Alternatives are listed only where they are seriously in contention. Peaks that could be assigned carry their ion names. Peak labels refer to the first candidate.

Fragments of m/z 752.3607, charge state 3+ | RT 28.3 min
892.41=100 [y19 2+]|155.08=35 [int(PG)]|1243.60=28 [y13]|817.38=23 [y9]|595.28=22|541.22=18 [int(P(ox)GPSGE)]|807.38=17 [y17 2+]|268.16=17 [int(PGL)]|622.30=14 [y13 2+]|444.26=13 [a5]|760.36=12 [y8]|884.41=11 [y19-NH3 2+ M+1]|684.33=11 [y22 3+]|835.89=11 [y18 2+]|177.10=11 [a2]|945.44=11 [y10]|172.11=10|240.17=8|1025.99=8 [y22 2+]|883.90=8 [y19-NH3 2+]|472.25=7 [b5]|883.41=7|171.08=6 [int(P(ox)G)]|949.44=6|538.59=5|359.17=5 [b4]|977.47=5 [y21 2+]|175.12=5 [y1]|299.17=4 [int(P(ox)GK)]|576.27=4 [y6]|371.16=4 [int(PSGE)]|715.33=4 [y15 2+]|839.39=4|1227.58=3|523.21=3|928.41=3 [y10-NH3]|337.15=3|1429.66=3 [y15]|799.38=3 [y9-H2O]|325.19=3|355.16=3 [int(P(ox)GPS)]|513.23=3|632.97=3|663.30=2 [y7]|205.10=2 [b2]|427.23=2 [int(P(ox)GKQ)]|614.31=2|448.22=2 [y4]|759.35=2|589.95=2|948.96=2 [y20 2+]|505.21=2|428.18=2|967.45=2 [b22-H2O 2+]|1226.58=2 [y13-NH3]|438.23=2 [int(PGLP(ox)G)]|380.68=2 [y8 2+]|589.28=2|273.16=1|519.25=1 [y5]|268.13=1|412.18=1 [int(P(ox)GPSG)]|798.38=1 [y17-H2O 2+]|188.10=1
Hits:
#1 GFPGLP(ox)GPSGEP(ox)GKQGPSGASGER (prob. 75%)
Measured neutral mass: 2254.060 Da

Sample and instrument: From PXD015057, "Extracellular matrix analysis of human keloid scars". The sample was sourced from Homo sapiens. Digestion of the proteins employed trypsin. The measurements were made on Q Exactive.